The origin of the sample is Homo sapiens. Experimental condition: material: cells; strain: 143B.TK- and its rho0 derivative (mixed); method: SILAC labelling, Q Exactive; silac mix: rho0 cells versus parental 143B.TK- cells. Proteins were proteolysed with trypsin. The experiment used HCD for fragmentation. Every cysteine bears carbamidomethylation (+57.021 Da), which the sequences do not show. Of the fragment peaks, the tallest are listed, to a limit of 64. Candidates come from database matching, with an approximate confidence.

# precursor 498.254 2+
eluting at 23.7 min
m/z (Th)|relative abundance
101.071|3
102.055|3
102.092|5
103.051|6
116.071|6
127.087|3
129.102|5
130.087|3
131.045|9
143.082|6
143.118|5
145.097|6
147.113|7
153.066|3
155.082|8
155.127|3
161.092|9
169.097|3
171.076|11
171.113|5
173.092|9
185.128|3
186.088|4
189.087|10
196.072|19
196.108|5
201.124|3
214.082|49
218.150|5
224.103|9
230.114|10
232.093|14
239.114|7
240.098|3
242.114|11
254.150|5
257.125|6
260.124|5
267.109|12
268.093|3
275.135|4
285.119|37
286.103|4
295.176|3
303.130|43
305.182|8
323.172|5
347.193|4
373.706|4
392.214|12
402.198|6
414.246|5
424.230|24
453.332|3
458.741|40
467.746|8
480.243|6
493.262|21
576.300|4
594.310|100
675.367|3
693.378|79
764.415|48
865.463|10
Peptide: [Carbamyl]-STAVTTSSAK
How sure: 0.99
Chemical formula: C39H70N12O18
Protein: RNA-binding protein Raly (RALY, Q9UKM9)
Protein positions: 170-179
Taxon: Homo sapiens
Observed mass: 994.493 Da
Matched peaks: y6 = 594.31, y7 = 693.38, b2-H2O = 214.08, y8 = 764.42, b3 = 303.13, b3-H2O = 285.12, y9-H2O++ = 424.23, y5 = 493.26, b2 = 232.09, y4 = 392.21, TS-H2O internal = 171.08, TS internal = 189.09, y9 = 865.46, TS-CO internal = 161.09, b1 = 131.05, TA internal = 173.09, y3 = 305.18, TA-H2O internal = 155.08, y1 = 147.11, TA-CO internal = 145.10, b4 = 402.20, a1 = 103.05, y2 = 218.15, AV-CO internal = 143.12, y1-H2O = 129.10, AV internal = 171.11, a3 = 275.14, y7++ = 347.19, y6-H2O = 576.30, y8-H2O++ = 373.71, y2-NH3 = 201.12, y7-H2O = 675.37, y1-NH3 = 130.09